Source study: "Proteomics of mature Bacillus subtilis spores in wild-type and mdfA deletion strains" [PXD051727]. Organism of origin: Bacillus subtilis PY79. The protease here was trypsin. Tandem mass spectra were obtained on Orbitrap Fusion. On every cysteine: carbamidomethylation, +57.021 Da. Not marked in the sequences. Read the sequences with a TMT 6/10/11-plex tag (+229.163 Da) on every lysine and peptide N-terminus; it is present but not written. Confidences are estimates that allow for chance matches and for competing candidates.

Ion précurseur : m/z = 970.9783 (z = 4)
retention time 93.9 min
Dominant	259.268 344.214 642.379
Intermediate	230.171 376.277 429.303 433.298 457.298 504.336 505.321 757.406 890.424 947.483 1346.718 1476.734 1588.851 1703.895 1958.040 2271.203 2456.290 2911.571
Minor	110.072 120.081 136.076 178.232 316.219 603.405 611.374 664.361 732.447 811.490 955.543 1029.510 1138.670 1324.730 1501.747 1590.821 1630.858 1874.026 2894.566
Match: AEEIENNPNVHILLGYDCEGFGDAYVEVAGK
Confidence in the match: tentative, 60%
Precursor neutral mass: 3879.884 Da
Explained peaks: 230.171 [tag ion]; 376.277 [y1]; 433.298 [y2]; 1476.734 [b11]; 504.336 [y3]; 120.081 [immonium F]; 1029.510 [b7]; 603.405 [y4]; 732.447 [y5]; 136.076 [immonium Y]; 110.072 [immonium H]